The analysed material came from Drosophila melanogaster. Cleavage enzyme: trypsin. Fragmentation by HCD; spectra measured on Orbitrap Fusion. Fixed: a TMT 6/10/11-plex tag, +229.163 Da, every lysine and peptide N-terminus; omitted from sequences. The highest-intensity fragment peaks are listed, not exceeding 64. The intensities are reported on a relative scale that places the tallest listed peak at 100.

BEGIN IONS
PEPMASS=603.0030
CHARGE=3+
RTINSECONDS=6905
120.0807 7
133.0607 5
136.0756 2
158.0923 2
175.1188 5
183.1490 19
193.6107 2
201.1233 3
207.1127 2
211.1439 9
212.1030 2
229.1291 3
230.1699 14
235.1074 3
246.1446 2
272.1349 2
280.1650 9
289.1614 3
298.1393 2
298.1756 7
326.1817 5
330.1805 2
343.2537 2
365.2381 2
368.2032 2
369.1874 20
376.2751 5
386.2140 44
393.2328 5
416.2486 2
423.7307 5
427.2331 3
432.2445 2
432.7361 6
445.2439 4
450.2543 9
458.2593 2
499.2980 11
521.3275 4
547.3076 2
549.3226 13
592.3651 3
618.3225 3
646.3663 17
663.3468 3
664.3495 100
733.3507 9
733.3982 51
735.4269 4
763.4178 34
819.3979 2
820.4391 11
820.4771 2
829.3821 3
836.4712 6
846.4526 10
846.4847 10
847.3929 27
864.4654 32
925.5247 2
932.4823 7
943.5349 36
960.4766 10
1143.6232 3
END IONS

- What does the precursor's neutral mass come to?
  1805.987 Da, calculated as (m/z − 1.00728) × 3.

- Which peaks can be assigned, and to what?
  {"y1": 175.12, "y3": 289.16, "y4": 386.21, "y4++": 193.61, "y5": 499.30, "y6": 646.37, "y7": 733.40, "y8": 846.48, "y9": 943.53, "b1": 393.23, "b2": 450.25, "b3": 549.32, "b4": 664.35, "b5": 763.42, "b6": 864.47, "y1-NH3": 158.09, "y3-NH3": 272.13, "y4-H2O": 368.20, "y4-NH3": 369.19, "y9-H2O": 925.52, "b2-H2O": 432.24, "b6-H2O": 846.45, "b9-H2O": 1143.62, "a1": 365.24, "a3": 521.33, "a5": 735.43, "a6": 836.47, "internal PL-CO": 183.15, "internal VT": 201.12, "internal SF-CO": 207.11, "internal PL": 211.14, "internal PGG": 212.10, "internal SF": 235.11, "internal VTP-H2O": 280.17, "internal VTP": 298.18, "internal PLSF": 445.24, "imm F": 120.08, "imm Y": 136.08, "cleaved tag": 230.17}

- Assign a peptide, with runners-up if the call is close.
  YGVDVTPLSFIPGGR
Chance of being right: 99%

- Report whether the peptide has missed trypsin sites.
  Zero.

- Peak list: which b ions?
  b1, b2, b3, b4, b5 and b6.

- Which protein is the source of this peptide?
  Uncharacterized protein, isoform C (Dmel\CG6454, Q8IMW9), residues 1465 to 1479; it is shared, with other genes numbering 1.